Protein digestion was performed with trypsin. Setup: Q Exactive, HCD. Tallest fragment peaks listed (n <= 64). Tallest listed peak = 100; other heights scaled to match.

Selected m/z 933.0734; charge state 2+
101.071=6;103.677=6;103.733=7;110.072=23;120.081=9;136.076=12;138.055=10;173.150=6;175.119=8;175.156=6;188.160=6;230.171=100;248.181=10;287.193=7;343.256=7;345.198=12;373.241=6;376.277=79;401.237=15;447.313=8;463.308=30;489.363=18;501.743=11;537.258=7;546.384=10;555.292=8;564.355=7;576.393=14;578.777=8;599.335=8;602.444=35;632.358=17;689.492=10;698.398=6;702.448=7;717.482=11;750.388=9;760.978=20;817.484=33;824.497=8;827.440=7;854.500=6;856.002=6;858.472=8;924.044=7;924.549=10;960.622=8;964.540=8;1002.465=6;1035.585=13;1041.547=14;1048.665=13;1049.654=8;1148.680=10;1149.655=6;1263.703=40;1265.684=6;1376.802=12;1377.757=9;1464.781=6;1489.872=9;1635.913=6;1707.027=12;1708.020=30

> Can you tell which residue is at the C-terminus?
Lysine [K].

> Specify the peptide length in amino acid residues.
10 amino acid residues.

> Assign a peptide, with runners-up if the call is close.
(+229.16)-DK(+229.16)DFAIDIIK(+229.16) (confidence 99%)

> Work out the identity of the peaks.
mz,ion
120.08,imm. F
230.17,cleaved tag
345.20,b1
376.28,y1
489.36,y2
602.44,y3
632.36,b7++
702.45,b2
717.48,y4
760.98,y9++
817.48,b3
924.55,prec-NH3++
964.54,b4
1035.59,b5
1048.67,y7
1148.68,b6
1263.70,b7
1376.80,b8
1489.87,b9

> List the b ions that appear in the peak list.
b1, b2, b3, b4, b5, b6, b7, b8 and b9.

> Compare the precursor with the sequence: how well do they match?
Error +2.4 ppm vs. calculated m/z 933.0712.